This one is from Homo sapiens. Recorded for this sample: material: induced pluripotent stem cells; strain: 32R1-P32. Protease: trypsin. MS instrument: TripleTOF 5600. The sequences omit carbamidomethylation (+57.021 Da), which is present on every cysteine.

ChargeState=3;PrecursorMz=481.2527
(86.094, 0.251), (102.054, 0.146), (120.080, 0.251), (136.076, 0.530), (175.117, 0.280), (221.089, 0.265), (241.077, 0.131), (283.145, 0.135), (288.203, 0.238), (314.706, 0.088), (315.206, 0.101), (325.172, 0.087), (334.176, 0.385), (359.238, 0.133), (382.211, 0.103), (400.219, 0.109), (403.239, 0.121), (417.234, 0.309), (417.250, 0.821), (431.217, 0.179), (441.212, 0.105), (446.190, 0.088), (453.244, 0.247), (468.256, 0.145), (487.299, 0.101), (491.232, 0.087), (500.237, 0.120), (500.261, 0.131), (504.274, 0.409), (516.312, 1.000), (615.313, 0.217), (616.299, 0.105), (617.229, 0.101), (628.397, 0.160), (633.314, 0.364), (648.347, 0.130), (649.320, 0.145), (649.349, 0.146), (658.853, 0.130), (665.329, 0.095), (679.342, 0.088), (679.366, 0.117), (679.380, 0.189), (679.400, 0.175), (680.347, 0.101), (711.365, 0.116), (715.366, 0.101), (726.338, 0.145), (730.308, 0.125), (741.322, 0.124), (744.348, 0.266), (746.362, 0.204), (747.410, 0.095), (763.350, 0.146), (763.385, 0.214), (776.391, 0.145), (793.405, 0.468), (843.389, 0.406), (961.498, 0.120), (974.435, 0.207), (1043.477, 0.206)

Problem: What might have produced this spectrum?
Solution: YGLFPANYVELR
Probability: 99%

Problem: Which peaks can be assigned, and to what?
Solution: [(86.094, "immonium L/I"), (102.054, "immonium E"), (120.080, "immonium F"), (136.076, "immonium Y"), (175.117, "y1"), (221.089, "b2"), (288.203, "y2"), (334.176, "b3"), (400.219, "y3-NH3"), (417.250, "y3"), (516.312, "y4"), (679.380, "y5"), (746.362, "b7-NH3"), (763.385, "b7"), (776.391, "y6-NH3"), (793.405, "y6"), (961.498, "y8")]

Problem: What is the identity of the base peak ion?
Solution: m/z: 516.312 | Ion: y4 | Description: the last 4 residues (VELR), charge 1+